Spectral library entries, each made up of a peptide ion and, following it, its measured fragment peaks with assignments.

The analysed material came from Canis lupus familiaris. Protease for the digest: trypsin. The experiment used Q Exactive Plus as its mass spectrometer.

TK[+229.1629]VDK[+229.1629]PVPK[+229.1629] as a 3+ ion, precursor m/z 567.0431
102.056	81	?
110.072	397	?
155.126	49	?
157.133	50	?
173.150	66	?
175.120	151	?
176.160	63	?
188.160	71	?
230.171	999	intact tag
274.187	83	?
294.179	54	?
308.178	71	?
316.202	60	?
331.221	81	?
372.697	58	?
376.278	161	y1
386.260	62	?
459.316	89	b2
473.331	688	y2
478.289	193	?
513.860	525	y5++
515.839	188	b5++
552.367	56	?
554.390	68	y3-H2O
564.364	47	b6++
587.429	51	?
599.901	137	?
613.901	148	b7++
669.452	170	y4
673.411	454	b4
690.432	47	?
735.478	60	?
770.993	64	?
771.497	405	?
771.998	459	?
869.577	53	?
974.694	105	?
975.686	189	?
978.694	130	?
1384.835	60	?
Probability correct: 0.99

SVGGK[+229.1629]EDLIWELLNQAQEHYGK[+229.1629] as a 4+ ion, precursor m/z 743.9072
101.071	142	imm(Q)
102.055	181	imm(E)
110.072	138	imm(H)
120.081	470	?
136.076	522	imm(Y)
141.102	121	?
159.092	516	imm(W)
159.112	421	a2
175.119	173	?
201.123	999	internal DL-CO
215.139	112	?
227.175	147	internal LI
229.118	341	internal DL
230.170	347	intact tag
240.098	271	internal QE-H2O
258.108	204	internal QE
316.126	190	internal WE
376.275	253	y1
429.212	114	internal IWE
433.296	390	y2
469.255	169	?
596.362	312	y3
652.334	179	y9++
652.835	179	y9++ 13C
708.874	198	y10++
716.377	228	?
733.418	294	y4
765.415	167	y11++
785.403	235	?
829.939	132	y12++
862.458	129	y5
885.444	214	b7-NH3
886.449	359	?
902.478	167	b7
922.977	138	y13++
923.479	186	y13++ 13C
999.539	265	?
1015.567	156	b8
1061.557	115	y7
1128.629	158	?
Probability correct: 0.90

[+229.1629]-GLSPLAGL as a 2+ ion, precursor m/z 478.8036
101.071	31	?
110.071	63	?
115.087	33	?
120.081	167	?
132.102	581	y1
133.086	35	?
136.076	87	?
143.118	428	?
159.091	29	?
171.112	63	y2-H2O
183.150	79	internal PL-CO
189.123	528	y2
211.144	43	internal PL
215.139	31	?
230.171	184	intact tag
244.157	36	?
260.160	43	y3
269.681	36	?
278.686	140	?
283.678	53	?
287.191	115	b1
292.685	111	?
372.282	126	a2
376.274	49	?
399.259	32	?
400.275	241	b2
459.314	105	a3
462.312	35	?
469.297	504	b3-H2O
486.305	63	?
487.308	999	b3
522.359	93	?
556.365	31	a4
584.362	36	b4
669.449	330	a5
696.445	32	?
697.444	497	b5
740.487	73	a6
768.484	128	b6
825.494	90	b7
Probability correct: 0.99

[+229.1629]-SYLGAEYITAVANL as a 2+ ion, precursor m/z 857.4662
101.071	62	?
102.055	131	imm(E)
110.071	150	?
120.081	407	?
136.076	999	imm(Y)
138.054	69	?
143.117	67	internal LG-CO
159.092	103	?
171.112	71	internal LG
173.092	90	internal TA
175.118	63	?
186.087	57	internal AN
187.107	49	?
197.129	113	internal IT-H2O
215.138	72	internal IT
216.097	92	?
227.102	67	?
229.118	68	y2-NH3
230.170	309	intact tag
246.144	69	y2
254.149	52	?
360.193	177	?
361.202	54	?
376.275	153	?
425.731	87	?
433.296	78	?
473.327	61	?
507.260	107	?
593.348	88	b3
605.322	139	?
614.320	68	?
650.370	143	b4
716.921	52	?
721.413	192	b5
722.405	56	?
850.450	735	b6
925.358	64	?
985.510	47	?
1013.515	361	b7
1126.582	69	?
Probability correct: 0.99

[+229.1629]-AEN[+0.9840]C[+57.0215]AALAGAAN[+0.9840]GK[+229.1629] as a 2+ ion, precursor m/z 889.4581
110.072	216	?
138.055	150	?
144.065	46	?
168.066	39	?
175.119	82	?
175.156	35	?
176.160	59	?
186.075	59	?
188.159	59	?
204.087	87	?
230.170	514	intact tag
242.078	38	?
273.213	81	a1
274.093	55	?
290.145	71	?
301.208	117	b1
376.275	115	y1
402.256	68	a2
430.250	225	b2
433.297	999	y2
448.261	148	?
545.277	774	b3
548.325	225	y3
619.361	82	y4
705.305	90	b4
747.421	111	y6
776.339	51	b5
818.460	99	y7
847.379	113	b6
931.539	37	y8
960.468	88	b7
1002.579	35	y9
1031.505	50	b8
1159.565	63	b10
1230.592	69	b11
1233.643	153	y11
1345.628	128	b12
1620.798	46	?
1621.805	54	?
1622.787	36	?
Probability correct: 0.99